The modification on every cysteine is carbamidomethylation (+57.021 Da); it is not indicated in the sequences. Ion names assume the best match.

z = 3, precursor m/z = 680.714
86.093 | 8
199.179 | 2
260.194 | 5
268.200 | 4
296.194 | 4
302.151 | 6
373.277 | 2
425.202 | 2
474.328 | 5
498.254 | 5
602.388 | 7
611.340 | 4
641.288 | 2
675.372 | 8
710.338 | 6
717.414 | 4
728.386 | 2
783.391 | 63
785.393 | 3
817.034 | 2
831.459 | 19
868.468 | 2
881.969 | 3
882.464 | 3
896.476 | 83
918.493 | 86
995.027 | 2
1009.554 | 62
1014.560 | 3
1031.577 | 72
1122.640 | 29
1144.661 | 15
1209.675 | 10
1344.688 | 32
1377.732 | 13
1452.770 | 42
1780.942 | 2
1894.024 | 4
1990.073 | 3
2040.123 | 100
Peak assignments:
260.194 → y2
373.277 → y3
611.340 → b6
1780.942 → b16
1894.024 → b17
881.969 → b16-18^2+
882.464 → b16-17^2+
2040.123 → precursor
First choice: LELSAPISDWKLQADLIK (0.60)
Neutral mass: 2039.120 Da

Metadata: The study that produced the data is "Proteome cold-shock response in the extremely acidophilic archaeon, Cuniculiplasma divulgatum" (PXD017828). The sample was sourced from Cuniculiplasma divulgatum. Experimental condition: strain: S5 (JCM 30642T); material: cells; medium: modified DSMZ medium 88. Digest: trypsin.